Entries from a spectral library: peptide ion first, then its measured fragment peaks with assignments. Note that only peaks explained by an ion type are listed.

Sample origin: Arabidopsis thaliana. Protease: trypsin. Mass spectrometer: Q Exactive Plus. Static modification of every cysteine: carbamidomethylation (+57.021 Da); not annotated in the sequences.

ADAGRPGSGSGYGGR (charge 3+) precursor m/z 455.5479
[112.087,56] [R-17 immonium]
[127.050,25] [int GS-18]
[129.066,21] [int AG]
[136.076,219] [Y immonium]
[145.060,23] [int GS]
[155.081,29] [int PG]
[157.108,19] [y1-18]
[158.092,49] [y1-17]
[159.076,277] [a2]
[175.119,91] [y1]
[187.071,268] [b2]
[202.083,27] [int GSG]
[214.130,32] [y2-18]
[272.136,48] [y3-17]
[285.167,102] [int AGR]
[289.161,160] [y3]
[400.194,38] [int DAGR]
[438.705,16] [y10-18(2+)]
[447.706,82] [y10(2+)]
[452.225,56] [y4]
[471.230,19] [b5]
[509.247,120] [y5]
[517.245,45] [y11-17(2+)]
[525.755,25] [y11(2+)]
[545.264,37] [y12-18(2+)]
[554.268,312] [y12(2+)]
[580.780,45] [y13-18(2+)]
[589.787,999] [y13(2+)]
[596.283,21] [y6]
[638.293,46] [y14-18(2+)]
[647.301,501] [y14(2+)]
[653.300,43] [y7]
[769.352,18] [b9]
[797.352,33] [y9]
[894.408,205] [y10]
Assignment confidence: high, 99%

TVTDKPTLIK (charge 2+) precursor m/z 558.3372
[84.081,91] [K-17 immonium]
[86.097,247] [L/I immonium]
[129.102,229] [y1-18]
[130.086,100] [y1-17]
[147.113,254] [y1]
[173.129,999] [a2]
[199.107,11] [int PT]
[201.123,298] [b2]
[217.082,16] [int TD]
[244.129,20] [int DK]
[260.197,49] [y2]
[294.181,12] [int PTL-18]
[302.172,22] [b3]
[312.192,40] [int PTL]
[327.167,14] [int TDK-18]
[345.178,30] [int TDK]
[350.244,16] [y6(2+)]
[425.276,41] [int PTLI]
[440.288,14] [int KPTL]
[449.274,30] [y8-18(2+)]
[458.280,173] [y8(2+)]
[507.813,48] [y9(2+)]
[553.373,38] [y5-18]
[571.383,158] [y5]
[699.477,109] [y6]
[743.397,14] [b7]
[814.503,86] [y7]
[838.473,20] [b8-18]
[856.475,55] [b8]
[897.546,25] [y8-18]
[915.551,416] [y8]
Assignment confidence: high, 99%

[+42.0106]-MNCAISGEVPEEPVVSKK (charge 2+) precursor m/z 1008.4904
[288.099,136] [b2]
[346.119,163] [int NCA]
[356.145,119] [int PEE]
[362.239,242] [y3]
[448.130,511] [b3]
[519.169,850] [b4]
[632.251,399] [b5]
[657.427,429] [y6]
[719.284,166] [b6]
[1012.565,994] [y9]
[1111.643,249] [y10]
[1297.701,268] [y12]
[1298.696,328] [y12 isotope]
[1384.732,999] [y13]
[1497.799,274] [y14]
Assignment confidence: high, 99%

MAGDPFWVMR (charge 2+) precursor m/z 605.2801
[104.053,519] [M immonium]
[120.081,525] [F immonium]
[159.092,189] [W immonium]
[175.090,498] [a2]
[175.118,315] [y1]
[203.085,354] [b2]
[244.093,115] [int AGD]
[260.105,89] [b3]
[375.133,80] [b4]
[591.307,161] [y4]
[738.365,85] [y5]
[835.427,999] [y6]
[1007.467,185] [y8]
[1078.505,170] [y9]
Assignment confidence: high, 99%

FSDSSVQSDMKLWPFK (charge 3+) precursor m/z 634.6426
[147.112,247] [y1]
[157.061,63] [int SS-18]
[159.092,222] [W immonium]
[159.112,330] [int SV-28]
[175.071,100] [int SS]
[185.055,41] [int SD-18]
[187.107,129] [int SV]
[203.066,197] [int SD]
[207.112,936] [a2]
[216.097,33] [int QS]
[217.100,70] [b2-18]
[217.133,131] [int PF-28]
[228.134,97] [int VQ]
[235.107,341] [b2]
[245.128,146] [int PF]
[260.141,37] [int MK]
[272.087,312] [int SDS-18]
[290.097,156] [int SDS]
[294.180,195] [y2]
[315.165,41] [int SVQ]
[331.125,83] [int QSD]
[332.124,107] [b3-18]
[350.134,59] [b3]
[373.221,55] [y3-18]
[377.129,52] [int SDSS]
[389.165,43] [int DSSV]
[391.233,999] [y3]
[430.191,67] [int VQSD]
[437.165,31] [b4]
[475.272,40] [y7(2+)]
[559.305,62] [y4-18]
[576.294,71] [y9(2+)]
[577.312,352] [y4]
[631.323,99] [y10-18(2+)]
[631.817,177] [y10-17(2+)]
[640.328,127] [y10(2+)]
[689.864,109] [y11(2+)]
[690.391,159] [y5]
[733.378,148] [y12(2+)]
[776.894,160] [y13(2+)]
[818.490,97] [y6]
[825.404,31] [y14-18(2+)]
[834.405,149] [y14(2+)]
[834.907,170] [y14(2+) isotope]
[868.919,46] [y15-18(2+)]
[877.922,180] [y15(2+)]
[949.531,136] [y7]
[1064.559,124] [y8]
[1134.572,32] [y9-17]
[1151.589,446] [y9]
[1261.630,52] [y10-18]
[1262.624,178] [y10-17]
[1279.647,352] [y10]
[1378.706,56] [y11]
Assignment confidence: high, 99%

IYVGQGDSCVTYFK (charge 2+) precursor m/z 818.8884
[120.081,105] [F immonium]
[129.102,239] [y1-18]
[130.086,45] [y1-17]
[136.076,647] [Y immonium]
[147.113,195] [y1]
[186.087,59] [int GQ]
[235.144,133] [int YV-28]
[249.159,998] [a2]
[260.087,111] [int GDS]
[263.138,64] [int YV]
[277.154,999] [b2]
[285.156,164] [int VGQ]
[294.181,214] [y2]
[376.222,83] [b3]
[457.242,123] [y3]
[558.291,210] [y4]
[657.360,73] [y5]
[904.424,215] [y7]
[1076.469,452] [y9]
[1204.536,134] [y10]
[1244.523,86] [y11-17]
[1261.547,705] [y11]
[1360.620,364] [y12]
Assignment confidence: high, 99%